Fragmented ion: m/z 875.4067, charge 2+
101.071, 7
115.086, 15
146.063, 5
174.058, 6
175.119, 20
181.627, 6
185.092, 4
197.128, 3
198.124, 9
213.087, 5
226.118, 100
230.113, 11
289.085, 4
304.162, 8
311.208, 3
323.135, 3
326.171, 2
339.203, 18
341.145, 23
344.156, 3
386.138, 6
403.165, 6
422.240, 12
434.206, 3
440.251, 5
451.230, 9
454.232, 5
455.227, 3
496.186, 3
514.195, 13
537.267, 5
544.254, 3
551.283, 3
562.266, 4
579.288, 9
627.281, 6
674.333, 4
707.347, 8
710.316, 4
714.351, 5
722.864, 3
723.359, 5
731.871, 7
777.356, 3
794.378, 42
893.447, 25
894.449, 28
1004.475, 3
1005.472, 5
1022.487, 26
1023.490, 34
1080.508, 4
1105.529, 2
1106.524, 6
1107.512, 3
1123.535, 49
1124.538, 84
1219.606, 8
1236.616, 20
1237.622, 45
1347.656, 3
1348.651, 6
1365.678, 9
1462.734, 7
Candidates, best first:
#1 [+42.0106]-MDPQLTEVSQQFER	secure, 99%
Calculated monoisotopic mass: 1748.8039 Da
Explained intensity: 48%
Bond coverage: 13 of 13
Measured neutral mass: 1748.799 Da
Peak annotations: 101.071 [imm Q], 146.063 [a1], 174.058 [b1], 175.119 [y1], 289.085 [b2], 304.162 [y2], 339.203 [PQL internal], 341.145 [DPQ internal], 344.156 [SQQ internal], 386.138 [b3], 434.206 [y3-NH3], 440.251 [PQLT internal], 451.230 [y3], 454.232 [DPQL internal], 496.186 [b4-H2O], 514.195 [b4], 562.266 [y9(2+)], 579.288 [y4], 627.281 [b5], 674.333 [y11-NH3(2+)], 707.347 [y5], 710.316 [b6-H2O], 777.356 [y6-NH3], 794.378 [y6], 893.447 [y7], 894.449 [y7 M+1], 1004.475 [y8-H2O], 1005.472 [y8-NH3], 1022.487 [y8], 1105.529 [y9-H2O], 1123.535 [y9], 1236.616 [y10], 1347.656 [y11-NH3], 1348.651 [y11-NH3 M+1]

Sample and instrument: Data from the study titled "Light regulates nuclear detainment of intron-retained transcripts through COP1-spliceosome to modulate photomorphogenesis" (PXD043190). The origin of the sample is Arabidopsis thaliana. The proteins were cleaved with trypsin. Note that the data were acquired on Orbitrap Fusion with HCD fragmentation.